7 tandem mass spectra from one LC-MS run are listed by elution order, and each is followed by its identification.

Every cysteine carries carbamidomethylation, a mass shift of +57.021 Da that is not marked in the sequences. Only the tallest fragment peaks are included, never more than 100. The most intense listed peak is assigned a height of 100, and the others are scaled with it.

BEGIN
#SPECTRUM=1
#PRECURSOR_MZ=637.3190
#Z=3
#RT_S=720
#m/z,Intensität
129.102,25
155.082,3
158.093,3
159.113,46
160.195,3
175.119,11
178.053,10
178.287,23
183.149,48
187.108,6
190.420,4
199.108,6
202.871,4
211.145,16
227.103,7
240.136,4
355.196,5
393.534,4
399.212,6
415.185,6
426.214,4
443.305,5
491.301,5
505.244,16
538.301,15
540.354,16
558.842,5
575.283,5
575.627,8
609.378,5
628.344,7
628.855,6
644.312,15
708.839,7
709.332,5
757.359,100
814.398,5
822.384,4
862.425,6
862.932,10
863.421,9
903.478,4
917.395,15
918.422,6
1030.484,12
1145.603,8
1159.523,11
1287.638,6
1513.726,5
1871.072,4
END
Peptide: SVPIPEKEIECTQHSR [almost certain]
Calculated monoisotopic mass: 1908.9364 Da; Mass error: -0.6 ppm; Intensity explained: 59%; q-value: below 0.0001
What each peak is:
158.093 → y1-NH3
159.113 → a2
175.119 → y1
183.149 → int PI-CO
187.108 → b2
199.108 → int PE-CO
211.145 → int PI
227.103 → int PE
399.212 → y3
644.312 → y10^2
708.839 → y11^2
757.359 → y12^2
862.425 → y14^2
862.932 → y14^2 iso1
917.395 → y7
1030.484 → y8
1159.523 → y9
1287.638 → y10
1513.726 → y12

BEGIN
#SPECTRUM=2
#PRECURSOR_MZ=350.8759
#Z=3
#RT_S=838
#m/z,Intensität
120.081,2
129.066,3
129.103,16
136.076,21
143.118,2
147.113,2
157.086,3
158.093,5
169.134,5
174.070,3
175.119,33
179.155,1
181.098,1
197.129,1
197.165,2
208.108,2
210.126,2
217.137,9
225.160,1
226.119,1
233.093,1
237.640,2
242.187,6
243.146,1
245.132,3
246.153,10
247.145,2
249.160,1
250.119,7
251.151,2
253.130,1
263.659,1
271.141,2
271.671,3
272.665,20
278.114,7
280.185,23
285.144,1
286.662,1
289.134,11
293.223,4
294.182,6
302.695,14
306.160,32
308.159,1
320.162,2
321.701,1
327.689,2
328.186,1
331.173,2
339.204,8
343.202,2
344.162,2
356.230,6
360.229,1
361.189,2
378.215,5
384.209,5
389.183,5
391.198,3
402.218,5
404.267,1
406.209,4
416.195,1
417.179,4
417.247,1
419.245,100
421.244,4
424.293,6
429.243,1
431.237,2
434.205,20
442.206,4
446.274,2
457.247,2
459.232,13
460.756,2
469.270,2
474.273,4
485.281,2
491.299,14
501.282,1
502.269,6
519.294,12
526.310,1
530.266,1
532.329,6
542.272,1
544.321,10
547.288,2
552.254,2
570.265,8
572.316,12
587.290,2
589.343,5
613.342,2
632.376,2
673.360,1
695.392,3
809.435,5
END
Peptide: IKNYILMR [almost certain]
Calculated monoisotopic mass: 1049.6056 Da; Mass error: +0.3 ppm; Intensity explained: 53%; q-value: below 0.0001
What each peak is:
136.076 → imm(Y)
158.093 → y1-NH3
175.119 → y1
210.126 → y3^2
217.137 → int LM-CO
225.160 → b2-NH3
242.187 → b2
243.146 → int KN
245.132 → int LM
250.119 → int NY-CO
278.114 → int NY
289.134 → y2-NH3
306.160 → y2
339.204 → b3-NH3
356.230 → b3
391.198 → int NYI
402.218 → y3-NH3
406.209 → int KNY
419.245 → y3
460.756 → y7-NH3^2
469.270 → y7^2
491.299 → a4
501.282 → b4-H2O
502.269 → b4-NH3
519.294 → b4
532.329 → y4
632.376 → b5
695.392 → y5
809.435 → y6

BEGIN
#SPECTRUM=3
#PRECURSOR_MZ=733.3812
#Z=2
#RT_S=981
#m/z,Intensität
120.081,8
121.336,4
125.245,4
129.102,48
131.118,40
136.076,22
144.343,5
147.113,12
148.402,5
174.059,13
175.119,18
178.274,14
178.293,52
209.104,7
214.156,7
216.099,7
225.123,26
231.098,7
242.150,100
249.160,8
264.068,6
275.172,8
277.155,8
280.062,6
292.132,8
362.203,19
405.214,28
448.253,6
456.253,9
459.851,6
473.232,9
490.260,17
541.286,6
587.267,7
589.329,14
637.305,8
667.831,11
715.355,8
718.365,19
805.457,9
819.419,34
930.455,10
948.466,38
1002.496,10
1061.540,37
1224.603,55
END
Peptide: LQYLETEVQSAGK [almost certain]
Calculated monoisotopic mass: 1464.7460 Da; Mass error: +1.2 ppm; Intensity explained: 67%; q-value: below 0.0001
What each peak is:
129.102 → y1-H2O
136.076 → imm(Y)
147.113 → y1
214.156 → a2
216.099 → int QS
225.123 → b2-NH3
231.098 → int ET
242.150 → b2
249.160 → int YL-CO
275.172 → y3
277.155 → int YL
362.203 → y4
405.214 → b3
473.232 → y5-NH3
490.260 → y5
589.329 → y6
667.831 → y12-H2O^2
718.365 → y7
819.419 → y8
930.455 → y9-H2O
948.466 → y9
1061.540 → y10
1224.603 → y11

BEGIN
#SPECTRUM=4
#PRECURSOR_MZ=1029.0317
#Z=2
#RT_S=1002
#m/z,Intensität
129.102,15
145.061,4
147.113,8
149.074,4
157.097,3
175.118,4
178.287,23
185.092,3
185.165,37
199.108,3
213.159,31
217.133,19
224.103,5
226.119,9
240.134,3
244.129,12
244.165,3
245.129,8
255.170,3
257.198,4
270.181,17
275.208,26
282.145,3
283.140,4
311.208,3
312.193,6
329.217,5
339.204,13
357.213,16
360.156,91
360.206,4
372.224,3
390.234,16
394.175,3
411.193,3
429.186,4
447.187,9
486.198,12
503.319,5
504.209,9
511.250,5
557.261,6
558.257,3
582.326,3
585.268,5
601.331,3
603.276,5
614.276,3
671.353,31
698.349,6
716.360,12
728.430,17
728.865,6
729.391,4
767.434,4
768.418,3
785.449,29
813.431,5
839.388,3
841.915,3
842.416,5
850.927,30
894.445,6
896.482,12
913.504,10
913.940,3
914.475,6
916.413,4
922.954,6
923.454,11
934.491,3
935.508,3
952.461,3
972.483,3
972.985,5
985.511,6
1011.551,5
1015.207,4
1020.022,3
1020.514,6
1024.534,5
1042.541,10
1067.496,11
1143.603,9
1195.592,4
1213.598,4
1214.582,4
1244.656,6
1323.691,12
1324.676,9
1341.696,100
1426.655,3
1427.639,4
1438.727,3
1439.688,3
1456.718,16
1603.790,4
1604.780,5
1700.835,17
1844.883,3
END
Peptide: IVGSPFDPTTEQGPQIDKK [almost certain]
Calculated monoisotopic mass: 2056.0477 Da; Mass error: +0.6 ppm; Intensity explained: 81%; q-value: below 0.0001
What each peak is:
129.102 → y1-H2O
145.061 → int GS
147.113 → y1
157.097 → int VG
185.092 → int SP
185.165 → a2
199.108 → int PT
213.159 → b2
217.133 → int PF-CO
226.119 → int PQ
244.129 → int DK
245.129 → int PF
257.198 → y2-H2O
270.181 → b3
275.208 → y2
283.140 → int QGP
329.217 → a4
339.204 → b4-H2O
357.213 → b4
360.156 → int PFD
372.224 → y3-H2O
390.234 → y3
447.187 → int SPFD
503.319 → y4
558.257 → int PFDPT
582.326 → int PQIDK
601.331 → b6
614.276 → int PTTEQG
671.353 → y12^2
698.349 → b7-H2O
716.360 → b7
728.430 → y6
728.865 → y13^2
767.434 → y7-H2O
768.418 → y7-NH3
785.449 → y7
841.915 → y15-H2O^2
842.416 → y15-NH3^2
850.927 → y15^2
894.445 → y16^2
896.482 → y8-NH3
913.504 → y8
913.940 → y17-H2O^2
914.475 → b9
922.954 → y17^2
923.454 → y17^2 iso1
972.483 → y18^2
972.985 → y18^2 iso1
1020.022 → precursor-H2O^2
1020.514 → precursor-NH3^2
1024.534 → y9-H2O
1042.541 → y9
1143.603 → y10
1244.656 → y11
1323.691 → y12-H2O
1324.676 → y12-NH3
1341.696 → y12
1438.727 → y13-H2O
1439.688 → y13-NH3
1456.718 → y13
1603.790 → y14
1604.780 → y14 iso1
1700.835 → y15
1844.883 → y17

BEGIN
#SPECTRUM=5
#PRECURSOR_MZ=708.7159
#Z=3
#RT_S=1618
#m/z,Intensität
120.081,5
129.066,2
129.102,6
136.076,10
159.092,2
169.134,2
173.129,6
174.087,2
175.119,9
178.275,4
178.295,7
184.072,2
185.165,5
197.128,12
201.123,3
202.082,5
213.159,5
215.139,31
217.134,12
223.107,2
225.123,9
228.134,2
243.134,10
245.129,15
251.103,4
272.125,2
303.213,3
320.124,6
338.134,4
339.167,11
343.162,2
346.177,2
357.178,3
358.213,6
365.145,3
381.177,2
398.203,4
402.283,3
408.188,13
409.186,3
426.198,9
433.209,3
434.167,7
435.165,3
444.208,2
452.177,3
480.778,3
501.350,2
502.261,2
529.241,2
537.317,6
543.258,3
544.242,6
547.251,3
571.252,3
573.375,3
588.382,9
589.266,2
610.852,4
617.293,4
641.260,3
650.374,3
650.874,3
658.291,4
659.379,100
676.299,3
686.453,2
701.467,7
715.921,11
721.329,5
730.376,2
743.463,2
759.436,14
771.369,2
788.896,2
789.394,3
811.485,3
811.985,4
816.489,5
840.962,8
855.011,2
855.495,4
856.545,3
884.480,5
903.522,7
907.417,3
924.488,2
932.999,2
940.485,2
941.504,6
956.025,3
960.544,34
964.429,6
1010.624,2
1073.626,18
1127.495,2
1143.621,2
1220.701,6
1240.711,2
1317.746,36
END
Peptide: ELNSYSIPFLGSDISVVKR [almost certain]
Calculated monoisotopic mass: 2123.1263 Da; Mass error: -0.2 ppm; Intensity explained: 74%; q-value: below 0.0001
What each peak is:
120.081 → imm(F)
136.076 → imm(Y)
173.129 → int SI-CO
174.087 → int NS-CO
175.119 → y1
184.072 → int NS-H2O
201.123 → int SI
202.082 → int NS
215.139 → a2
217.134 → int PF-CO
223.107 → int SY-CO
225.123 → b2-H2O
228.134 → int LN
243.134 → b2
245.129 → int PF
251.103 → int SY
303.213 → y2
320.124 → int SYS-H2O
338.134 → int SYS
339.167 → b3-H2O
357.178 → b3
358.213 → int IPF
365.145 → int NSY
402.283 → y3
426.198 → b4-H2O
444.208 → b4
452.177 → int NSYS
480.778 → y9^2
501.350 → y4
502.261 → int PFLGS
537.317 → y10^2
588.382 → y5
589.266 → b5-H2O
610.852 → y11^2
617.293 → int PFLGSD
650.374 → y12-H2O^2
650.874 → y12-H2O^2 iso1
659.379 → y12^2
676.299 → b6-H2O
701.467 → y6
715.921 → y13^2
759.436 → y14^2
816.489 → y7
840.962 → y15^2
884.480 → y16^2
903.522 → y8
932.999 → y17-NH3^2
941.504 → y17^2
960.544 → y9
1073.626 → y10
1220.701 → y11
1317.746 → y12

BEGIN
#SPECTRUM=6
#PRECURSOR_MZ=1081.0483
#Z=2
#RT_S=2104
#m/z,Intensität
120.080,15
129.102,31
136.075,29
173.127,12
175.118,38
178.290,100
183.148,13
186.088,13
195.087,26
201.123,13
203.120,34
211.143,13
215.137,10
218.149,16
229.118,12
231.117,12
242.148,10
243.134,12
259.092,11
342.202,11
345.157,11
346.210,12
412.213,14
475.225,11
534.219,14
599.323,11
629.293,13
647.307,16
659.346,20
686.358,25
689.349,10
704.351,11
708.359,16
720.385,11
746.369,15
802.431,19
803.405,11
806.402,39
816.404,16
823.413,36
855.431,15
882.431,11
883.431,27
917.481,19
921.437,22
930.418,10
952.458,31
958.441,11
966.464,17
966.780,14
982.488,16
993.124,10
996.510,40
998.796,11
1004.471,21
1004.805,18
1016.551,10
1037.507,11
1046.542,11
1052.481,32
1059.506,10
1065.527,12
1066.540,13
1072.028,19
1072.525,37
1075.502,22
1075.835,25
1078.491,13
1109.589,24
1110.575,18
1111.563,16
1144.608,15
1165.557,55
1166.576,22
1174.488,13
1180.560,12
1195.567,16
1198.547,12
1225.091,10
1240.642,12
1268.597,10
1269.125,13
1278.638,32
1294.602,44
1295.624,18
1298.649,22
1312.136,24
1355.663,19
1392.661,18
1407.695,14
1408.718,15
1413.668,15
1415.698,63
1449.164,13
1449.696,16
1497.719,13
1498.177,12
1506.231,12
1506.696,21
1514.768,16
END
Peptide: MSSVELVHLLMDFGANAQAK [highly likely]
Calculated monoisotopic mass: 2160.0707 Da; Mass error: +5.2 ppm; Intensity explained: 34%; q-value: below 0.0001
What each peak is:
120.080 → imm(F)
129.102 → y1-H2O
201.123 → y2-NH3
218.149 → y2
342.202 → int VEL
346.210 → y3
534.219 → b5
629.293 → b6-H2O
647.307 → b6
659.346 → y7
708.359 → y13^2
746.369 → b7
806.402 → y8
855.431 → a8
883.431 → b8
921.437 → y9
996.510 → b9
1052.481 → y10
1072.028 → precursor-H2O^2
1072.525 → precursor-NH3^2
1109.589 → b10
1165.557 → y11
1240.642 → b11
1278.638 → y12
1355.663 → b12
1415.698 → y13
1497.719 → y14-NH3
1514.768 → y14

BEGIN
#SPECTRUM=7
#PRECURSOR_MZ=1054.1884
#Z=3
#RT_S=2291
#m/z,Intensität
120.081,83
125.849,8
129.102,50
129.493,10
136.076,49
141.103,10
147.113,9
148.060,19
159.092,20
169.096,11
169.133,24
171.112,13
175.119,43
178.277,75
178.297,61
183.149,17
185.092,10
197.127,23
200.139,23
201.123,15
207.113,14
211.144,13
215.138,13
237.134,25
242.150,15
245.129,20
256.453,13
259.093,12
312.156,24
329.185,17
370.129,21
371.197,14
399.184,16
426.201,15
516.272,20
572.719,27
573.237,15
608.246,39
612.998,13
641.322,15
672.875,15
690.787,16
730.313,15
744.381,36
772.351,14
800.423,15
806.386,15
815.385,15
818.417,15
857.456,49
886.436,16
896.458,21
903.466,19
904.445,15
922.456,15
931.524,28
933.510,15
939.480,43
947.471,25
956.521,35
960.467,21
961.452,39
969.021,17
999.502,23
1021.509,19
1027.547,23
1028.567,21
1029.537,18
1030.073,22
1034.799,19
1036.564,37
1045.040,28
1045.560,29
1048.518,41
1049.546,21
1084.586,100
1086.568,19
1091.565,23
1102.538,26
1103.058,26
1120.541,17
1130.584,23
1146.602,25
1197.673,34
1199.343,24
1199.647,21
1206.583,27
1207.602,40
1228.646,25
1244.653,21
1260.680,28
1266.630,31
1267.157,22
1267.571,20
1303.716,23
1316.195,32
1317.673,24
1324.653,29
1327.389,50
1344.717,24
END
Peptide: SFSPVDNPIYYSPSDFFIGAVIEVFGHR [highly likely]
Calculated monoisotopic mass: 3159.5342 Da; Mass error: +2.9 ppm; Intensity explained: 30%; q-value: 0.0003
What each peak is:
120.081 → imm(F)
136.076 → imm(Y)
175.119 → y1
207.113 → a2
242.150 → int IGA
312.156 → int PVD
399.184 → int SPVD
426.201 → int PVDN
516.272 → y4
672.875 → y12^2
730.313 → b7-NH3
744.381 → y6
857.456 → y7
939.480 → y17^2
956.521 → y8
1048.518 → precursor-NH3^3
1084.586 → y10
1102.538 → y19^2
1120.541 → b10
1197.673 → y11
1207.602 → y21^2
1344.717 → y12

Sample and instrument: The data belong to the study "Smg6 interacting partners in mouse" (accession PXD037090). Organism(s): Mus musculus. Proteins were subjected to digestion with trypsin. Setup: LTQ Orbitrap Elite, HCD.